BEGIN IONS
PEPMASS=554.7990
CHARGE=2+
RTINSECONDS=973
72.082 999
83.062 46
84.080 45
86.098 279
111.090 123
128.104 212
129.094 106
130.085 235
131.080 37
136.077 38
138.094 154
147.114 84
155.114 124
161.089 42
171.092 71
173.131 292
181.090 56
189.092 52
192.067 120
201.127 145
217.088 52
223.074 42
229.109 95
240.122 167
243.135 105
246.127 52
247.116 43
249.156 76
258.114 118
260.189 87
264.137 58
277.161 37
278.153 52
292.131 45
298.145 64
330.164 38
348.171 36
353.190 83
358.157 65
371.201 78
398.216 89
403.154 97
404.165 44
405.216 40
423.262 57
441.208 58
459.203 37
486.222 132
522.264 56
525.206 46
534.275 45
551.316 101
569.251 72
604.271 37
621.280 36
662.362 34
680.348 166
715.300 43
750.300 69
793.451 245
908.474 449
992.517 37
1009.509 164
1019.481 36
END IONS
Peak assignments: y(1) +K = 147.114, y(2) +L = 260.189, y(3) +Y = 423.262, y(4) +Q = 551.316, y(5) +E = 680.348, y(6) +L = 793.451, y(7) +D = 908.474, y(8) +T = 1009.509, b(2) +VT = 201.127, y(1)-NH3 = 130.085, y(4)-NH3 = 534.275, y(5)-H2O = 662.362, y(8)-NH3 = 992.517, b(3)-H2O = 298.145, a(2) = 173.131, int LE = 243.135, int QY-CO = 264.137, int QY = 292.131, int TDL = 330.164, int DLE = 358.157, int QYL = 405.216, int TDLE = 459.203, int DLEQ = 486.222, Imm-V = 72.082, Imm-K-NH3 = 84.080, Imm-L/I = 86.098, Imm-Y = 136.077
Candidates, best first:
#1 VTDLEQYLK, probability 0.99
Mods: none; Chemical formula: C50H81N11O17; Precursor mass error: +2.0 ppm; Bonds covered: 8 of 8; Source protein: Succinate dehydrogenase [ubiquinone] iron-sulfur subunit, mitochondrial (LOC551917, A0A7M7L1A5); Residues: 180-188; Species: Apis mellifera; Observed mass: 1107.583 Da; Termini: one end was not made by the enzyme; Order taken from the database: none

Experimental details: This sample is of Apis mellifera origin. Recorded for this sample: material: sperm; time: adult male, 2-3 weeks after emergence; method: MudPIT, strong cation exchange then C18, Agilent QTOF. The digesting enzyme was trypsin.